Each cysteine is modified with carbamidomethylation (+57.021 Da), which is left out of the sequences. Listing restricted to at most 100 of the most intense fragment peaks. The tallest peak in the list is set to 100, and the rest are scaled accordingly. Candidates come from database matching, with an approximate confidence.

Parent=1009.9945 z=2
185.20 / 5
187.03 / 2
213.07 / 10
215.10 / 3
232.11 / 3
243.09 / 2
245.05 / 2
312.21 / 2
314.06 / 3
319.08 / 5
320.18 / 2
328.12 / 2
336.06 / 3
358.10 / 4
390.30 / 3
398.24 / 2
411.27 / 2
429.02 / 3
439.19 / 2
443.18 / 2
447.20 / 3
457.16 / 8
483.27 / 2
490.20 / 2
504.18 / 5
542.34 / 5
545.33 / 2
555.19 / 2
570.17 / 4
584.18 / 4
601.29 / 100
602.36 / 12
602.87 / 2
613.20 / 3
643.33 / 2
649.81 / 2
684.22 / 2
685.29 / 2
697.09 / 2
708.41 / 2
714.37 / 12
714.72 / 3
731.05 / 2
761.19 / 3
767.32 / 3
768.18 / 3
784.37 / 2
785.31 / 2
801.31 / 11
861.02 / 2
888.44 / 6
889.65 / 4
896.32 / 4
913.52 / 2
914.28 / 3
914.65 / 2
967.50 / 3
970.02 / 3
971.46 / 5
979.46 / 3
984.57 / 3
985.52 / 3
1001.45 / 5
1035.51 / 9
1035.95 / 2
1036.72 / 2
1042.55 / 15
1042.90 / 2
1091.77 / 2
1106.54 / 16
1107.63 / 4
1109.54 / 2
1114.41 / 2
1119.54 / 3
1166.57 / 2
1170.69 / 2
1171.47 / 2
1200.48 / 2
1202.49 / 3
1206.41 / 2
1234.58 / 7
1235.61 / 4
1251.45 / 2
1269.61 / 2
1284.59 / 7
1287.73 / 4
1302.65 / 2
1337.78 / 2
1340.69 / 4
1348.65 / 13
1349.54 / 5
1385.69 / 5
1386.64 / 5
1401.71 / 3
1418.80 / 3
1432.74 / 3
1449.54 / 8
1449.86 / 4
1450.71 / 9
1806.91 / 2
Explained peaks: 232.11 y2 | 319.08 y3 | 390.30 y4 | 447.20 y5 | 504.18 y6 | 601.29 y7 | 714.37 y8 | 801.31 y9 | 888.44 y10 | 1035.51 y11 | 1106.54 y12 | 1234.58 y13 | 1348.65 y14 | 1449.54 y15 | 1806.91 y18 | 213.07 b2 | 457.16 b4 | 570.17 b5 | 785.31 b7 | 913.52 b8 | 984.57 b9 | 1418.80 b13 | 215.10 y2-NH3 | 584.18 y7-NH3 | 784.37 y9-NH3 | 439.19 b4-H2O | 767.32 b7-H2O | 967.50 b9-NH3 | 1200.48 b11-H2O | 1401.71 b13-NH3 | 185.20 a2 | 542.34 a5 | 602.36 y7+i | 1107.63 y12+i | 1235.61 y13+i | 1349.54 y14+i
Top candidate: VLEDITNQAM[Oxidation]SSLPGGASGR
Est. probability: 99%
Elemental formula: C82H139N25O32S
Calculated monoisotopic mass: 2017.9739 Da
Error: +0.3 ppm
Intensity explained: 61%
Residues the ladder does not order: V1-L2, E3-D4, G19-R20

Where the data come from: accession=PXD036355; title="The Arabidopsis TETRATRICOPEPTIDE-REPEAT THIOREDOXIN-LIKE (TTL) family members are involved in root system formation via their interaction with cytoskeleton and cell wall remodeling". The analysed material came from Arabidopsis thaliana. Recorded for this sample: material: seedlings (2-week-old); extract: anti-GFP immunoprecipitate. Digestion enzyme: trypsin. Spectrometer: Orbitrap Fusion. Low-resolution MS/MS; allow 0.5 m/z on fragment masses.